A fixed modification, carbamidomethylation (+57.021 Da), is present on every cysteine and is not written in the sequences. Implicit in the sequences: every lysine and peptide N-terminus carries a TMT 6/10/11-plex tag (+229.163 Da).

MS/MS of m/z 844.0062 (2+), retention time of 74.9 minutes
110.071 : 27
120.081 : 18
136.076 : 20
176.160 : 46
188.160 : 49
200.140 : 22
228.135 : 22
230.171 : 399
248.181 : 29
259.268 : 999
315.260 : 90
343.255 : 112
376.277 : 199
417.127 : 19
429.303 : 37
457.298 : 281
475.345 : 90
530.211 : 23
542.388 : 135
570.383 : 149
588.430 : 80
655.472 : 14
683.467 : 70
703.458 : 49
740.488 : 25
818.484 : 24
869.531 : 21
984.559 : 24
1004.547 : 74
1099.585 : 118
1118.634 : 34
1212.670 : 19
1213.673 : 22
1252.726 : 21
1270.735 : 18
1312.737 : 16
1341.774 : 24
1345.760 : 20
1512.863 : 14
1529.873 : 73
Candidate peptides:
#1 LNIIGEDDIVK: 99%
Molecular formula: C70[13C]8H133N15[15N]2O23
Mass error: +0.5 ppm
Explained intensity: 59%
Bond coverage: 10 of 10
Protein: Ribonuclease J1 (rnjA, Q45493)
Species: Bacillus subtilis
Observed mass: 1685.998 Da
Peak annotations: 200.140 -> internal NI-CO, 228.135 -> internal NI, 230.171 -> whole tag, 315.260 -> a1, 343.255 -> b1, 376.277 -> y1, 417.127 -> internal GEDD, 429.303 -> a2, 457.298 -> b2, 475.345 -> y2, 542.388 -> a3, 570.383 -> b3, 588.430 -> y3, 655.472 -> a4, 683.467 -> b4, 703.458 -> y4, 740.488 -> b5, 818.484 -> y5, 869.531 -> b6, 984.559 -> b7, 1004.547 -> y7, 1099.585 -> b8, 1212.670 -> b9, 1213.673 -> b9 13C

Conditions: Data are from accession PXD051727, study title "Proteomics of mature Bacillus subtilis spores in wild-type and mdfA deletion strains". Source organism: Bacillus subtilis PY79. Sample details: strain: PY79; material: mature spores; extract: high pH reversed-phase peptide fraction; fraction: 4. Proteolytic enzyme: trypsin. Spectra were acquired on Orbitrap Fusion.